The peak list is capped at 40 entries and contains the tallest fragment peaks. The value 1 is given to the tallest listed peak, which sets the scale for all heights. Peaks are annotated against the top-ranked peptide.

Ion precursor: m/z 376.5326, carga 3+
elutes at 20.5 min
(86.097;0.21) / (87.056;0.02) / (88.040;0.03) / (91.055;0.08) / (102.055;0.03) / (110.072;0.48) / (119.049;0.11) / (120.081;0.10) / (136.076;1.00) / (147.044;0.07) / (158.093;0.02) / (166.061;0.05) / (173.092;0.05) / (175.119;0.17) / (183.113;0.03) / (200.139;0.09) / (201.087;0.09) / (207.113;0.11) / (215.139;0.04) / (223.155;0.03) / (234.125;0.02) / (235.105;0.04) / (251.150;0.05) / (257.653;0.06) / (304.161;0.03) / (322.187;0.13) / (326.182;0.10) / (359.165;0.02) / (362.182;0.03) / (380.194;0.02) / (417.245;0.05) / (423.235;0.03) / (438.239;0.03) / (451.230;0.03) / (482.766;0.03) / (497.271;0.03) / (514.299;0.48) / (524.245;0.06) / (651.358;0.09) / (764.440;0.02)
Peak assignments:
86.097 immonium L/I
102.055 immonium E
110.072 immonium H
136.076 immonium Y
158.093 y(1)-NH3
173.092 AE-CO internal
175.119 y(1)
201.087 AE internal
207.113 a(2)
223.155 IH-CO internal
235.105 b(2)
251.150 IH internal
257.653 y(4)(2+)
304.161 y(2)
326.182 y(5)(2+)
362.182 EIH-H2O internal
380.194 EIH internal
417.245 y(3)
438.239 y(7)-H2O(2+)
451.230 AEIH internal
482.766 y(8)(2+)
497.271 y(4)-NH3
514.299 y(4)
651.358 y(5)
764.440 y(6)
Proposed peptide: YAEIHPLER (confidence 99%)
Mods: none; Calculated mass: 1126.5771 Da; Precursor mass error: -1.0 ppm; Bonds covered: 8 of 8; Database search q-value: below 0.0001; Protein match: ParA family protein (A8D33_23720, A0A3V7DK01); Position in protein: 26-34; Observed mass: 1126.576 Da; Order taken from the database: none

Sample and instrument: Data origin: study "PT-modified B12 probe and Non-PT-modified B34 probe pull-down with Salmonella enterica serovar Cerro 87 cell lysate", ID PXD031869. The sample was obtained from Salmonella enterica subsp. enterica serovar Cerro. Sample conditions: strain: Cerro 87; material: cell lysate pull-down; medium: LB; treatment: PT-modified DNA probe B12 pull-down. The digestion used trypsin. MS used: Q Exactive.